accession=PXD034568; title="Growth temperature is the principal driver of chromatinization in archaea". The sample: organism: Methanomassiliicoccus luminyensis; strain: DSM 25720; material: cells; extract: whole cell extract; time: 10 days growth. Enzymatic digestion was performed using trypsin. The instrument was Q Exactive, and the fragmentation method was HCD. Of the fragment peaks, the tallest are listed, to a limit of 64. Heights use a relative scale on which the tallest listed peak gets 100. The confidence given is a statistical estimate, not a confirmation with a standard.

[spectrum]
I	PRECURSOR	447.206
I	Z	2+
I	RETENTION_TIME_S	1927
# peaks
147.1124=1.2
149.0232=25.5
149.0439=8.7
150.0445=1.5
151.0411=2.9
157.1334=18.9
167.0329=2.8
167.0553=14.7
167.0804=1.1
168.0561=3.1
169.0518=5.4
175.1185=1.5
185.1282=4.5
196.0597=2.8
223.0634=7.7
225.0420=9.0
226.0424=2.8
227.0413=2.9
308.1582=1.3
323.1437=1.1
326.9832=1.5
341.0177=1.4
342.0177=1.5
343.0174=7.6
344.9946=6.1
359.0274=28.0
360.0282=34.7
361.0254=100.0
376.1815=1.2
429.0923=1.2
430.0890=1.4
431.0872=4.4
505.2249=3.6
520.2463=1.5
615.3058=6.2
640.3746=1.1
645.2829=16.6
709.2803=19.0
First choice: ALGM[Oxidation]ENDK - 0.90
Calculated monoisotopic mass: 892.3960 Da; Cleavages seen: 4 of 7; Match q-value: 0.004
Ions assigned:
m/z 147.1124: y1
m/z 157.1334: a2
m/z 185.1282: b2
m/z 376.1815: y3
m/z 505.2249: y4
m/z 645.2829: y6-CH4SO
m/z 709.2803: y6